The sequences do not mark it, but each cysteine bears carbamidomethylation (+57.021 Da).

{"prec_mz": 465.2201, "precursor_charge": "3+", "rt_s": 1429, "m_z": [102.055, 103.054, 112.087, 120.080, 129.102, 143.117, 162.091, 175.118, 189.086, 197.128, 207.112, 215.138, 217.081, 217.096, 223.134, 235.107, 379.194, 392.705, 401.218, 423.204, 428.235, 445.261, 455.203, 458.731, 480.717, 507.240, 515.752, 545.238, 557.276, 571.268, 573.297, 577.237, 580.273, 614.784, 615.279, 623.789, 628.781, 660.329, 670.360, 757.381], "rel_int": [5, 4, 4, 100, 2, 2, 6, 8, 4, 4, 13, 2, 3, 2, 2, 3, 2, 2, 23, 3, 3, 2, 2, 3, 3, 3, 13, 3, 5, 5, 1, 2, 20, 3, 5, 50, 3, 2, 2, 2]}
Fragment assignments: 102.055 (immonium E); 112.087 (immonium R-NH3); 120.080 (immonium F); 175.118 (y1); 189.086 (SE-CO internal); 207.112 (a2); 217.081 (SE internal); 217.096 (b2-H2O); 223.134 (y3++); 235.107 (b2); 392.705 (y6-NH3++); 401.218 (y6++); 428.235 (y3-NH3); 445.261 (y3); 458.731 (y7++); 507.240 (y8-NH3++); 515.752 (y8++); 557.276 (y4-NH3); 571.268 (y9-H2O++); 580.273 (y9++); 614.784 (y10-H2O++); 615.279 (y10-NH3++); 623.789 (y10++); 670.360 (y5-NH3)
Likeliest peptide: FSENDNLENRR, 0.99
Chemical formula: C56H88N20O22; Calculated monoisotopic mass: 1392.6382 Da; Precursor error: +0.2 ppm; Intensity explained: 87%; Cleavages seen: 7 of 10; Protein match: Poly [ADP-ribose] polymerase (PARP3, A0A671UE98); Residues the ladder does not order: N6-E8, N9-R10

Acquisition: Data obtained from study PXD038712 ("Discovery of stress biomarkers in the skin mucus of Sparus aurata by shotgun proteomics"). Species sampled: Sparus aurata. Experimental condition: material: skin mucus; treatment: hypoxia. The protease here was trypsin. Note that the instrument was Q Exactive.